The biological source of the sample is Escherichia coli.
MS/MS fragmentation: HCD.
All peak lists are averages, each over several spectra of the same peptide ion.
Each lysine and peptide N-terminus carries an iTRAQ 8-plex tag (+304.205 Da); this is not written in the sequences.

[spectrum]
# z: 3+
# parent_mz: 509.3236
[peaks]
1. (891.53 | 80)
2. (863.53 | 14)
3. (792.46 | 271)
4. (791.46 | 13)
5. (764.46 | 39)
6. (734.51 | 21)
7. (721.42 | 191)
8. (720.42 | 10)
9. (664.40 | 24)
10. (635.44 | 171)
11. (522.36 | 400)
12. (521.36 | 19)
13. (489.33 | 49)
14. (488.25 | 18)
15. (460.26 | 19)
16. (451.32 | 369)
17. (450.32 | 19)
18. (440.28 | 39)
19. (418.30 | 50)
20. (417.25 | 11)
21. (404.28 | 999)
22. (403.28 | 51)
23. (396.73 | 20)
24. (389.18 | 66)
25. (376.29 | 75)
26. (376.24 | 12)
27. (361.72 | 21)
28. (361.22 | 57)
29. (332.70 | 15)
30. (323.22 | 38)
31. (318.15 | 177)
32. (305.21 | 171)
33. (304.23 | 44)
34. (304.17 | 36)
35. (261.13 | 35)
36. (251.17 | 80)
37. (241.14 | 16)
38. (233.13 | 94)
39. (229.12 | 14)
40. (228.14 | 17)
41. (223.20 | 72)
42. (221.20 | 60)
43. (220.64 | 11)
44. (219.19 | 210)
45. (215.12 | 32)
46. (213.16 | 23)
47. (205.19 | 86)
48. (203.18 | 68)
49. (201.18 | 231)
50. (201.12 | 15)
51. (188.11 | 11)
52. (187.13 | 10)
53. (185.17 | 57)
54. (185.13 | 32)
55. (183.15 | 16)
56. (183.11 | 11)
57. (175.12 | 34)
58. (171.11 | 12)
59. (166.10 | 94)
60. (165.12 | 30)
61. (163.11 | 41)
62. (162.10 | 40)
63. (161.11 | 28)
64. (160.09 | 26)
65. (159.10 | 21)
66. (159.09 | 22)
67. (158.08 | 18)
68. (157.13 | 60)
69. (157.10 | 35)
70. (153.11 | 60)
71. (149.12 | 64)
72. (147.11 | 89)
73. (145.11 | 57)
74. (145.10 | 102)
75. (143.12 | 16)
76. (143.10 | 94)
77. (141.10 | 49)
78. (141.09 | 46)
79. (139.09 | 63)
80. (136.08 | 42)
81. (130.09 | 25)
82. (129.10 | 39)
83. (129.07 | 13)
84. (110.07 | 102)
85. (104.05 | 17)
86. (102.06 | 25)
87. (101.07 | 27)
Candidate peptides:
- VPYGAVLAK: confident, 99%
Elemental formula: C58[13C]14H120N16[15N]2O17
Monoisotopic mass: 1524.9489 Da
Explained intensity: 57%
Bonds covered: 7 of 8
Species: Escherichia coli
Order not fixed by the main ion series: P2-Y3
Annotation:
101.07 internal GA-CO
129.07 internal GA
136.08 imm(Y)
143.12 internal AV-CO
157.13 internal LA-CO
171.11 internal AV
185.13 internal LA
185.17 internal VL-CO
213.16 internal VL
228.14 internal GAV
233.13 internal PY-CO
261.13 internal PY
305.21 cleaved tag
318.15 internal PYG
376.29 a_1
389.18 internal PYGA
403.28 y_5 2+
404.28 b_1
451.32 y_1
488.25 internal PYGAV
522.36 y_2
635.44 y_3
664.40 b_3
721.42 b_4
734.51 y_4
764.46 a_5
792.46 b_5
863.53 a_6
891.53 b_6